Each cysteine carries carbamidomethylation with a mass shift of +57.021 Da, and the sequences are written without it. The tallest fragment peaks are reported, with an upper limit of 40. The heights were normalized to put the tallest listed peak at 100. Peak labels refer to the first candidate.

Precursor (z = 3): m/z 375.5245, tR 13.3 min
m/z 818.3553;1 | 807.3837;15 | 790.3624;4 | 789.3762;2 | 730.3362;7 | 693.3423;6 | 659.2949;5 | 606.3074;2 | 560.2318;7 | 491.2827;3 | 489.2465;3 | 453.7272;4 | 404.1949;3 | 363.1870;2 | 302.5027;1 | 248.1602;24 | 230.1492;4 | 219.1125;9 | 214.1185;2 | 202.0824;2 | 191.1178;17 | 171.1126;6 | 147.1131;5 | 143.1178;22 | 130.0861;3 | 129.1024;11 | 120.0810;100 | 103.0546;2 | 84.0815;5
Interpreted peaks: {"147.1131": "y1 +K", "248.1602": "y2 +T", "363.1870": "y3 +D", "491.2827": "y4 +K", "606.3074": "y5 +D", "693.3423": "y6 +S", "807.3837": "y7 +N", "404.1949": "y7^2", "453.7272": "y8^2 +V", "489.2465": "y9^2 +A", "219.1125": "b2 +FA", "129.1024": "y1-H2O", "130.0861": "y1-NH3", "230.1492": "y2-H2O", "789.3762": "y7-H2O", "790.3624": "y7-NH3", "191.1178": "a2", "143.1178": "AV-CO internal", "171.1126": "AV internal", "202.0824": "NS internal", "214.1185": "VN internal", "84.0815": "imm. K-NH3", "120.0810": "imm. F"}
Peptide call: FAVNSDKDTK - 99%
Formula: C48H77N13O18 | Monoisotopic mass: 1123.5510 Da | Error: +0.6 ppm | Intensity explained: 92% | Bonds covered: 9 of 9 | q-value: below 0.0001 | Observed mass: 1123.552 Da

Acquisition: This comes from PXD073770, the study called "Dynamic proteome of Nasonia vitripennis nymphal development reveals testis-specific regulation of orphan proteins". Sample species: Nasonia vitripennis. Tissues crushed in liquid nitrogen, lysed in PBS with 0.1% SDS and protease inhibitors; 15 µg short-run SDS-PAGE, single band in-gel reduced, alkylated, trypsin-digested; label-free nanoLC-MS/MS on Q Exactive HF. The digestion used trypsin. Instrument = Q Exactive HF.